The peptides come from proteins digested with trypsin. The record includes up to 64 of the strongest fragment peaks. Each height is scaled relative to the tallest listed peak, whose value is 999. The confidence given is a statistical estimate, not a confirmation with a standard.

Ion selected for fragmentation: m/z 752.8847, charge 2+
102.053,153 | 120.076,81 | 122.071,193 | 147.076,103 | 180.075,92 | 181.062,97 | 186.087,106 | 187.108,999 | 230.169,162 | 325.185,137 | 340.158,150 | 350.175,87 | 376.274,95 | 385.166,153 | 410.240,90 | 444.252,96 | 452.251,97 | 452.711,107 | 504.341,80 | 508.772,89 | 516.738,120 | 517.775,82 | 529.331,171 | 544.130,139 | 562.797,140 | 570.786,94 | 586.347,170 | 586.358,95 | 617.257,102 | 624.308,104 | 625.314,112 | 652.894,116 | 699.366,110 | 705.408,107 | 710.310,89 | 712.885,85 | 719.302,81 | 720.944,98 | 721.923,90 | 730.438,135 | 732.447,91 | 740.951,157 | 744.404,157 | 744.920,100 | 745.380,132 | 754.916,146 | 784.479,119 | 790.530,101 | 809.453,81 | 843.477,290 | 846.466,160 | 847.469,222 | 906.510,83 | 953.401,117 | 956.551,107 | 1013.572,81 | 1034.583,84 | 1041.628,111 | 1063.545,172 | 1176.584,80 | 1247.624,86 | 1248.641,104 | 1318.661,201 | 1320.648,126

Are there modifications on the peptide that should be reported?
Yes, the peptide is modified: a TMT 6/10/11-plex tag on the N-terminus.

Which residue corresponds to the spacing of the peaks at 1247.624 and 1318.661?
Gap of 71.037 observed, consistent with residue mass 71.037 for alanine (A).

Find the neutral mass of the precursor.
The neutral mass is 1503.755 Da, from (m/z − 1.00728) × 2.

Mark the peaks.
187.108 -> y2 +PA | 529.331 -> b2 +[+229.1629]-WL | 586.358 -> b3 +G | 846.466 -> b5 +PY | 1176.584 -> b8 +SEN | 1247.624 -> b9 +A | 1318.661 -> b10 +A | 230.169 -> cleaved tag

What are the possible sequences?
1. [+229.1629]-WLGPYSENAAPA (prob. 99%)

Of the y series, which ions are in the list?
y2.